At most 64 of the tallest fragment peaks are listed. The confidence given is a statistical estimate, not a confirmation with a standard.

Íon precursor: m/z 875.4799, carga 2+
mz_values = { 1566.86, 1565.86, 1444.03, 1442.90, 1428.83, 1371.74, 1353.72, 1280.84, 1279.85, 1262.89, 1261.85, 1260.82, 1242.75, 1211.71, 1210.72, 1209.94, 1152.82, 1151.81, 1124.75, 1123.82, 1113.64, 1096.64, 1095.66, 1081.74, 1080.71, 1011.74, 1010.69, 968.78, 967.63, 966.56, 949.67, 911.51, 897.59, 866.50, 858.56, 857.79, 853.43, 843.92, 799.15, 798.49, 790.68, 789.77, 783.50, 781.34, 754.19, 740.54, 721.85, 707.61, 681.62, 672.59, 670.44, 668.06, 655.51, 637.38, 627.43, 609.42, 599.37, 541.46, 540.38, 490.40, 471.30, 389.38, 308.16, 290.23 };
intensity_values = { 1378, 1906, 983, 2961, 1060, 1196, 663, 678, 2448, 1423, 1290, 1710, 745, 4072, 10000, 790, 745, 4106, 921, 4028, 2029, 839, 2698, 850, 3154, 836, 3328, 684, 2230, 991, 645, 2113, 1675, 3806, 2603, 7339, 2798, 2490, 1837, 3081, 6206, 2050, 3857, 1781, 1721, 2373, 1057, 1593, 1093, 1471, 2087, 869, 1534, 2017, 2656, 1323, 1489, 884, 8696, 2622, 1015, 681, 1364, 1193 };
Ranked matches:
  GLHYQALQVLHTYAK(+8) | 0.99
Mods: a heavy SILAC label on K15
Mass error: -0.1 ppm
Matched intensity: 49%
Bonds covered: 12 of 14
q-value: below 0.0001
Peaks accounted for: 389.38 y3, 490.40 y4, 627.43 y5, 740.54 y6, 967.63 y8, 1080.71 y9, 1151.81 y10, 1279.85 y11, 1442.90 y12, 790.68 y13^2+, 308.16 b3, 471.30 b4, 599.37 b5, 670.44 b6, 783.50 b7, 911.51 b8, 1010.69 b9, 1123.82 b10, 1260.82 b11, 681.62 b12^2+, 798.49 b14^2+, 609.42 y5-H2O, 949.67 y8-H2O, 1262.89 y11-NH3, 290.23 b3-H2O, 1242.75 b11-H2O, 866.50 precursor-H2O^2+, 968.78 y8 iso1, 1011.74 b9 iso1, 1081.74 y9 iso1, 1124.75 b10 iso1, 1152.82 y10 iso1, 1280.84 y11 iso1, 1444.03 y12 iso1

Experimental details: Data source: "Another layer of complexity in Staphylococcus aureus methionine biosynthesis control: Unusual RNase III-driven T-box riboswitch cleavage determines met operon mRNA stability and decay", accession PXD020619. Species: Staphylococcus aureus subsp. aureus str. Newman. The sample: strain: Newman; material: cells; medium: chemically defined medium without methionine; treatment: methionine addition after methionine deprivation; dose: 10 mM methionine. Proteolytic enzyme: trypsin. The fragment scans are low resolution (about ±0.5 m/z).